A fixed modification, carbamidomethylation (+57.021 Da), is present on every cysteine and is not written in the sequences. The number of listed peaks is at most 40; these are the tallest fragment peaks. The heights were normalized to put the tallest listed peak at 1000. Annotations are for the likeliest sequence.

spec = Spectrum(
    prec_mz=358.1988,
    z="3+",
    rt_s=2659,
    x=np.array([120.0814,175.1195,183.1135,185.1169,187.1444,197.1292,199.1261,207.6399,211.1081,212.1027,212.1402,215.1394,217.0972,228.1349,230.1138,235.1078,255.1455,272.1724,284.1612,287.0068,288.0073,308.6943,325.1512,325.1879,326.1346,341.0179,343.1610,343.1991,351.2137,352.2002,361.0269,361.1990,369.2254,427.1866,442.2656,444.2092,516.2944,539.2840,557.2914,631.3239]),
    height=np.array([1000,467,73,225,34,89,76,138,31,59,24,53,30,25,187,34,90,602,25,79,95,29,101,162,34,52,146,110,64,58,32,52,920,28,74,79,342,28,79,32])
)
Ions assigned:
120.08,imm F
175.12,y1
185.12,y3^2
187.14,a2
197.13,b2-H2O
212.10,int(TQ-H2O)
215.14,b2
228.13,int(QV)
230.11,int(TQ)
255.15,y2-NH3
272.17,y2
325.19,b3-H2O
343.16,int(QVD)
343.20,b3
351.21,y3-H2O
369.23,y3
442.27,b4
444.21,int(TQVD)
516.29,y4
539.28,b5-H2O
557.29,b5
631.32,y5
Best hit: ITQVDFPPR
How sure: 99%
PTMs: none
Molecular formula: C49H77N13O14
Matched intensity: 83%
Backbone bonds with an ion: 7 of 8
Protein: Cytoplasmic dynein 1 intermediate chain 2 (DYNC1I2, Q13409)
Species: Homo sapiens

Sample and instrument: Sample from Homo sapiens. Proteolysis was carried out with trypsin. Which fragmentation method? HCD.